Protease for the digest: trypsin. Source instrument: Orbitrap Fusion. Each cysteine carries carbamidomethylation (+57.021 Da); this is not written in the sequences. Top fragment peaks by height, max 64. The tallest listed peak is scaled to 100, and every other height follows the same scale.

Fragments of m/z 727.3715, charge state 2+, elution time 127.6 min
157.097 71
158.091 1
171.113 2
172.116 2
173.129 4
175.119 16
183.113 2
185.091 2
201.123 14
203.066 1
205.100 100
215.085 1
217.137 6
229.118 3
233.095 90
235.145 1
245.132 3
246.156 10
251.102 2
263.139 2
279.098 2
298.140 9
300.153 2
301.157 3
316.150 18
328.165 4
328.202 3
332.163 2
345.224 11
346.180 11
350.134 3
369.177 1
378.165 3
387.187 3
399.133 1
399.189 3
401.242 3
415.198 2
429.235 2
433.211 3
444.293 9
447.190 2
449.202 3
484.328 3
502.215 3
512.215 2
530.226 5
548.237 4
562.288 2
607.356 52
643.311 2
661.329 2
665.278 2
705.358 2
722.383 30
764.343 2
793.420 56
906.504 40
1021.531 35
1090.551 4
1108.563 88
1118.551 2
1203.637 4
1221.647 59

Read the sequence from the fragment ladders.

The 2+ precursor ion, m/z 727.3715, has neutral mass 1452.728 Da.

y series read C-terminus first; origin at water plus a proton (19.018):
y1 175.119: +156.101 = R
y2 246.156: +71.037 = A
y3 345.224: +99.068 = V
y4 444.293: +99.069 = V
y5 607.356: +163.063 = Y
y6 722.383: +115.027 = D
y7 793.420: +71.037 = A
y8 906.504: +113.084 = L/I
y9 1021.531: +115.027 = D
y10 1108.563: +87.032 = S
y11 1221.647: +113.084 = L/I
MH+ - last y ion: 232.09 = perhaps M + T (order unknown)

The b ladder begins at 1.007 (a proton) and is read from the N-terminus:
b2 233.095: +232.088 = perhaps M + T (order unknown)
b3 346.180: +113.085 = L/I
b4 433.211: +87.031 = S
b5 548.237: +115.026 = D

These singly charged ions give only part of the sequence: [gap 232.088]LSDLADYVVAR. L stands for leucine or isoleucine, which have the same mass.

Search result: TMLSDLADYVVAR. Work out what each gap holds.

TM weighs 232.088, for the gap of 232.088.
The peptide's calculated mass is 1452.728 Da.

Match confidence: confident, 99%
Peak annotations:
mz,ion
158.091,y1-NH3+
171.113,internal-VA
173.129,internal-LS-CO
175.119,y1+
183.113,internal-LS-H2O
201.123,internal-LS
203.066,internal-SD
205.100,a2+
215.085,b2-H2O+
217.137,internal-ML-CO
229.118,internal-DL
233.095,b2+
235.145,internal-YV-CO
245.132,internal-ML
246.156,y2+
251.102,internal-DY-CO
263.139,internal-YV
279.098,internal-DY
298.140,internal-LSD-H2O
300.153,internal-DLA
316.150,internal-LSD
328.165,b3-H2O+
332.163,internal-MLS
345.224,y3+
346.180,b3+
350.134,internal-ADY
378.165,internal-DYV
387.187,internal-SDLA
415.198,b4-H2O+
429.235,internal-LSDL
433.211,b4+
444.293,y4+
447.190,internal-MLSD
449.202,internal-ADYV
530.226,b5-H2O+
548.237,b5+
607.356,y5+
643.311,b6-H2O+
705.358,y6-NH3+
722.383,y6+
793.420,y7+
906.504,y8+
1021.531,y9+
1090.551,y10-H2O+
1108.563,y10+
1203.637,y11-H2O+
1221.647,y11+